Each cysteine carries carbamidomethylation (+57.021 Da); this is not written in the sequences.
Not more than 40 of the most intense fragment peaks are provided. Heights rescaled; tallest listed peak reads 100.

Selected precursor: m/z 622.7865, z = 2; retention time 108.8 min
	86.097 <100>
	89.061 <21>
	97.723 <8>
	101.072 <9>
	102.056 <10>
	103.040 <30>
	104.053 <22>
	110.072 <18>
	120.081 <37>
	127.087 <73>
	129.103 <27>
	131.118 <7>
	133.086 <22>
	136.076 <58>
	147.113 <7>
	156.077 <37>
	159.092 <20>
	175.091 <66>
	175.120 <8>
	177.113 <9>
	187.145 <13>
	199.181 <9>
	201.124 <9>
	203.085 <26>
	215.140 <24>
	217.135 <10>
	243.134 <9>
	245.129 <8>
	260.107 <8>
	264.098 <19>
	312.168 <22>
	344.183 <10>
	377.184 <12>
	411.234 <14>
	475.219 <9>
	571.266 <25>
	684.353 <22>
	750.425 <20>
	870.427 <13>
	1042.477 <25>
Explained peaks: 156.077 = y1 +H; 312.168 = y3 +GV; 411.234 = y4 +V; 571.266 = y5 +C; 684.353 = y6 +L; 870.427 = y7 +W; 1042.477 = y9 +GD; 203.085 = b2 +AM; 260.107 = b3 +G; 175.091 = a2; 86.097 = imm L/I; 104.053 = imm M; 110.072 = imm H; 159.092 = imm W
ID: AMGDWLCVGVH, probability 99%
Precursor mass error: +8.5 ppm | Share of listed intensity explained: 47% | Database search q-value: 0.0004 | Source protein: ethanolamine-phosphate cytidylyltransferase (NEMVEDRAFT_v1g175500, A7SY83) | Location: 37-47 | Precursor neutral mass: 1243.558 Da | Peptide ends: one end was not made by the enzyme | Order not fixed by the main ion series: A1-M2, G9-V10

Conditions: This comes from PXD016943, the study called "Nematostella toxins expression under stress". Species sampled: Nematostella vectensis. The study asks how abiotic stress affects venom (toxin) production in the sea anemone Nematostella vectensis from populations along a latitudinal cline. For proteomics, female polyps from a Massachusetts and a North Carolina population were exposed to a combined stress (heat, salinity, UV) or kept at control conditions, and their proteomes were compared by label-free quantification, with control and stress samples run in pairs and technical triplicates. Conditions of this sample: material: whole polyps (3 females pooled); strain: North Carolina population; treatment: control (20 °C, normal conditions). Proteolytic enzyme: trypsin. Measured on Q Exactive (HCD).